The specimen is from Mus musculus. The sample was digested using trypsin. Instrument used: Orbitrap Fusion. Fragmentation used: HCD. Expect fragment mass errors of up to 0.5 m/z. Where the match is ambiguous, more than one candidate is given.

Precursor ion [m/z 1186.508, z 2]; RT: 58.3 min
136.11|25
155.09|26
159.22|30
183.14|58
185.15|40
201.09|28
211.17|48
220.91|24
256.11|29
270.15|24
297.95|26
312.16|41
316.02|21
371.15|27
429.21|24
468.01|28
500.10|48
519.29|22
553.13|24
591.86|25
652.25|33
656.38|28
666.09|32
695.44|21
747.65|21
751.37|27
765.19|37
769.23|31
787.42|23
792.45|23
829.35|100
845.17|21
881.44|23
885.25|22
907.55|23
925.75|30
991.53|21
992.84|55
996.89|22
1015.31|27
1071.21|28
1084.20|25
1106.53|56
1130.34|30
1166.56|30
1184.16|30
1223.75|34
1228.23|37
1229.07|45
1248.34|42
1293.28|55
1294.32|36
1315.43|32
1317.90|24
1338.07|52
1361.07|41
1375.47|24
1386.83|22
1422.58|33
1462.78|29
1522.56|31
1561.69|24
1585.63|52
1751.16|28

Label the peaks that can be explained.
ion	m/z
y6	829.35
y12	1585.63
b5	500.10
b2	185.15
y11	1422.58
y5	666.09
y9	1130.34
b3	256.11
y8	1015.31
imm. Y	136.11
b8	787.42

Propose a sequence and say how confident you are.
ALAEDSTVYEYDSVYDEM[+15.9949]QK (99%)

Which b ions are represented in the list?
b2, b3, b5 and b8.

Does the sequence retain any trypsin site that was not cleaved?
No missed cleavages.